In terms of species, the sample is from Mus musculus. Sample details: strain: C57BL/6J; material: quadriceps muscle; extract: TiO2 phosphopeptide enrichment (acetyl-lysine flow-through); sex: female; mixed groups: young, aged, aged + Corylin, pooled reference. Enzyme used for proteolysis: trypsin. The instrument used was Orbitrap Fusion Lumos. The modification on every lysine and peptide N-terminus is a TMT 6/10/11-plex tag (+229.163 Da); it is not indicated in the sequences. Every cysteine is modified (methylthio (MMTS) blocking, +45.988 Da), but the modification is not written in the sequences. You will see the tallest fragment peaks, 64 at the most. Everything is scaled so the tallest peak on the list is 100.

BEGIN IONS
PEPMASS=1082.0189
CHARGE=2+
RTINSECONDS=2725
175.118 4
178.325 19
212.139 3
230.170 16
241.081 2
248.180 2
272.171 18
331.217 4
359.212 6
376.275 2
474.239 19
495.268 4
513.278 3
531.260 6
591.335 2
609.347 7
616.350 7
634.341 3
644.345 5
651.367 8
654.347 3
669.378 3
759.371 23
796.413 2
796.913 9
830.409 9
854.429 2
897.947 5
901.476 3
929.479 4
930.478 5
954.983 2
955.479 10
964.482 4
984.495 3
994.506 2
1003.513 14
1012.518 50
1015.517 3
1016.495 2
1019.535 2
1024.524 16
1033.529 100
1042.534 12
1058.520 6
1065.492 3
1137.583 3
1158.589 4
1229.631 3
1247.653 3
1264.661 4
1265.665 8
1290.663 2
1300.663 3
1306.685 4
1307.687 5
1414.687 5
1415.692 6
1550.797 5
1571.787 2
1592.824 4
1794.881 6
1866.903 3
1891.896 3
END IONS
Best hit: EDGIDAVEVAADRPGS(ph)PR
Confidence: secure, 99%
Runners-up: none
PTMs: phosphorylation on S16
Elemental formula: C84[13C]4H145N25[15N]O35P
Error: +1.1 ppm
Matched intensity: 32%
From protein: Splicing regulator SDE2 (Sde2, Q8K1J5)
Species: Mus musculus
Measured neutral mass: 2162.023 Da
Explained peaks: 175.118 is y1, 230.170 is intact tag, 272.171 is y2, 331.217 is a1, 359.212 is b1, 474.239 is b2, 495.268 is y5-H3PO4, 531.260 is b3, 616.350 is a4, 644.345 is b4, 651.367 is y6-H3PO4, 759.371 is b5, 796.413 is y16-H3PO4 2+, 830.409 is b6, 854.429 is b15-NH3 2+, 901.476 is a7, 929.479 is b7, 1058.520 is b8, 1306.685 is y13-H3PO4, 1307.687 is y13-H3PO4 iso1, 1414.687 is b12, 1415.692 is b12 iso1